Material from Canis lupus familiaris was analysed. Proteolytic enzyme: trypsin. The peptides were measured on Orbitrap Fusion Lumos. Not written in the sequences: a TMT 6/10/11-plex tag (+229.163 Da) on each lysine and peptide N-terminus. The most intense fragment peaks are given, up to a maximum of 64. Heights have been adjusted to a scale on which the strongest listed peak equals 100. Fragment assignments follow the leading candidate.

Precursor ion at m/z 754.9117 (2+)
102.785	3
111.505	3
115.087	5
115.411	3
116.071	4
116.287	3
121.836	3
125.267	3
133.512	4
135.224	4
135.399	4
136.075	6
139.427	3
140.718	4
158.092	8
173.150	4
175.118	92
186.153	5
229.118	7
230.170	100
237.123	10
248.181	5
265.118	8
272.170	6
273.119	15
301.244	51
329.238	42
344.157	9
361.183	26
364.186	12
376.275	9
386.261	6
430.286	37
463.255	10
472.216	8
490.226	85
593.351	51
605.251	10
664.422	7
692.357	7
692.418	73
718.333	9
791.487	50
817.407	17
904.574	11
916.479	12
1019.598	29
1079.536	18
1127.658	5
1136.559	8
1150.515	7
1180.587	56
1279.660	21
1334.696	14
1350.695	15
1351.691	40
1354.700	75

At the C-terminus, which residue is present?
Arginine, written R.

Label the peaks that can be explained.
175.118 is y(1)+ | 361.183 is y(3)+ | 490.226 is y(4)+ | 605.251 is y(5)+ | 718.333 is y(6)+ | 817.407 is y(7)+ | 916.479 is y(8)+ | 1079.536 is y(9)+ | 1180.587 is y(10)+ | 329.238 is b(1)+ | 430.286 is b(2)+ | 593.351 is b(3)+ | 692.418 is b(4)+ | 791.487 is b(5)+ | 904.574 is b(6)+ | 1019.598 is b(7)+ | 1334.696 is b(10)+ | 158.092 is y(1)-NH3+ | 273.119 is y(2)-NH3+ | 344.157 is y(3)-NH3+ | 472.216 is y(4)-H2O+ | 301.244 is a(1)+ | 664.422 is a(4)+ | 229.118 is int(LD) | 237.123 is int(TY-CO) | 265.118 is int(TY) | 364.186 is int(TYV) | 463.255 is int(TYVV) | 136.075 is immonium Y | 230.170 is tag ion

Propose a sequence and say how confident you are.
VTYVVLDEADR
How sure: secure

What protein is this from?
Probable ATP-dependent RNA helicase DDX46 (DDX46, A0A8C0S2X4), residues 523 to 533.

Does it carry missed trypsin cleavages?
None present.